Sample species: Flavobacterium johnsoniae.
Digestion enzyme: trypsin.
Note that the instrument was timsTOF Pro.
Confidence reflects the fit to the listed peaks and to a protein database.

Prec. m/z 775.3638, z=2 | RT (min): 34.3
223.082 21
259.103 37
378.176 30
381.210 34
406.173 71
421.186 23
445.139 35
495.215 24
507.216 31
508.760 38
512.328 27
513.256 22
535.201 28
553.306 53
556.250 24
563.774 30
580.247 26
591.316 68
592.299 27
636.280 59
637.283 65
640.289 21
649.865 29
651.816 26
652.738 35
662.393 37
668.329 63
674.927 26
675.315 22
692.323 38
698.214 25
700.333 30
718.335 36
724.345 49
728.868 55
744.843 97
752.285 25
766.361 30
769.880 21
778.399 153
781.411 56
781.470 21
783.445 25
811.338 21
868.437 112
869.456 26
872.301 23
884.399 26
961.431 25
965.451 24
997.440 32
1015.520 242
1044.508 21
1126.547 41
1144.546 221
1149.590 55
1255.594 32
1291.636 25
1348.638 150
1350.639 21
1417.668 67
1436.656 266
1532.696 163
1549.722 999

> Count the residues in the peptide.
Residue count: 13.

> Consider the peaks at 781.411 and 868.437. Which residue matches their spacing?
Subtraction gives 87.026, which matches the residue mass of serine (S) (87.032).

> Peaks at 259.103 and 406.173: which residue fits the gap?
With a residue mass of 147.068, phenylalanine (F) matches the gap of 147.070.

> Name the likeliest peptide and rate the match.
NSGFEFSIDYKDK
How sure: almost certain

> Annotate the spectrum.
553.306 is y4+; 668.329 is y5+; 781.411 is y6+; 868.437 is y7+; 1015.520 is y8+; 1144.546 is y9+; 1291.636 is y10+; 1348.638 is y11+; 718.335 is y12++; 259.103 is b3+; 406.173 is b4+; 997.440 is b9+; 1126.547 is y9-H2O+; 563.774 is y9-H2O++; 1417.668 is y12-H2O+; 752.285 is b7-NH3+; 636.280 is b11-NH3++; 378.176 is a4+; 766.361 is p-H2O++; 1549.722 is p+

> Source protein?
SusC-like TonB-dependent receptor (Fjoh_2431, A5FH56), residues 730 to 742.

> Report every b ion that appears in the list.
b3, b4 and b9.

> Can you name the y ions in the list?
y4, y5, y6, y7, y8, y9, y10, y11 and y12.

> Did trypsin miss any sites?
The sequence shows 1: after K11.